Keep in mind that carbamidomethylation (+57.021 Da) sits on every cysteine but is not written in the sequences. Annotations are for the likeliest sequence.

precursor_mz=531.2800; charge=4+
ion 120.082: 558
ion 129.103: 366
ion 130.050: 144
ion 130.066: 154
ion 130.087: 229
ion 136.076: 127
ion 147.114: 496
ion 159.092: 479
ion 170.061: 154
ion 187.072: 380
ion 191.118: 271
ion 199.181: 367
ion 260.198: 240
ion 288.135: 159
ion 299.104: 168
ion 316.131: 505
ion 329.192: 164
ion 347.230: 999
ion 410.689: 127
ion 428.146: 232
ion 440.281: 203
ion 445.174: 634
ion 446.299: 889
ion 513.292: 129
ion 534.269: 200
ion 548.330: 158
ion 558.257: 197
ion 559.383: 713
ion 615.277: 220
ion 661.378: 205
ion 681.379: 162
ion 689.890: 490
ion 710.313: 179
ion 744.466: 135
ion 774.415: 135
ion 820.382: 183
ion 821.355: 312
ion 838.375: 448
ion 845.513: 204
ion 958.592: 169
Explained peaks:
y1	147.11
y2	260.20
y3	347.23
y4	446.30
y5	559.38
y7	744.47
y8	845.51
y9	958.59
y10(2+)	548.33
y12(2+)	661.38
y13(2+)	689.89
b2	316.13
b3	445.17
b4	558.26
b5	615.28
y1-H2O	129.10
y1-NH3	130.09
y13-NH3(2+)	681.38
y15-NH3(2+)	774.42
a2	288.14
GE internal	187.07
imm W	159.09
Suggested sequence: WEELGEGPEHLTGQLVSLK
Match probability: 0.99
PTMs: none
Chemical formula: C95H148N24O31
Mass error: +7.8 ppm
Bonds covered: 15 of 18
Species: Homo sapiens
Observed mass: 2121.091 Da
Stretches of unproven order: W1-E2, P8-E9, G13-Q14

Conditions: Organism: Homo sapiens. Proteolytic enzyme: trypsin. The fragmentation method was HCD.